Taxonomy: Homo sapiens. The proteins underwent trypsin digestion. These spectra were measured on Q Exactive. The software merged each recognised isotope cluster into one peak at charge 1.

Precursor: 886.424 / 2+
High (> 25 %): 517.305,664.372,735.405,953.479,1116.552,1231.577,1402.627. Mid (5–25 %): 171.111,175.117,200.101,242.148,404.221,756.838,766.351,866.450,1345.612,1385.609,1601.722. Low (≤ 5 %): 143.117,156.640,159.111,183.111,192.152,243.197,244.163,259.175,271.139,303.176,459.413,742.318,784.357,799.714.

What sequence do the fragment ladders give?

The precursor, m/z 886.424 with charge state 2+, has neutral mass 1770.833 Da.

We read the y series from the C-terminus, starting from water plus a proton (19.018):
y1 175.117: +156.099 = R
y2 303.176: +128.059 = Q
y3 404.221: +101.045 = T
y4 517.305: +113.084 = L/I
y5 664.372: +147.067 = F
y6 735.405: +71.033 = A
y7 866.450: +131.045 = M
y8 953.479: +87.029 = S
y10 1231.577: +278.098 = tentatively D + Y, or F + M, order unknown
y11 1345.612: +114.035 = N
y12 1402.627: +57.015 = G
y14 1601.722: +199.095 = tentatively A + Q, order unknown
Gap from the last y ion to MH+: 170.12 = tentatively A + V, or G + L/I, order unknown

b series, N-terminal residue first, counted from a proton (1.007):
b2 171.111: +170.104 = tentatively A + V, or G + L/I, order unknown
b3 242.148: +71.037 = A

Joining the ladders at b 242.148 and y 1402.627: 128.07 = Q

These singly charged ions give only part of the sequence: {170.104}AQGN{278.098}SMAFLTQR. I and L are not distinguished.

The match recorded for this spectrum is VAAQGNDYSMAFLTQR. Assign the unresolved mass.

Gap 170.104 -> VA (170.106)
Gap 278.098 -> DY (278.090)
Total: 1770.836 Da calculated, 1770.833 Da from the precursor.

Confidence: almost certain
Annotation: 175.117 (y1 +R); 303.176 (y2 +Q); 404.221 (y3 +T); 517.305 (y4 +L); 664.372 (y5 +F); 735.405 (y6 +A); 866.450 (y7 +M); 953.479 (y8 +S); 1231.577 (y10 +DY); 1345.612 (y11 +N); 1402.627 (y12 +G); 1601.722 (y14 +AQ); 171.111 (b2 +VA); 242.148 (b3 +A); 1385.609 (y12-NH3); 756.838 (y13-H2O++); 143.117 (a2); 200.101 (int. AQ); 271.139 (int. AAQ)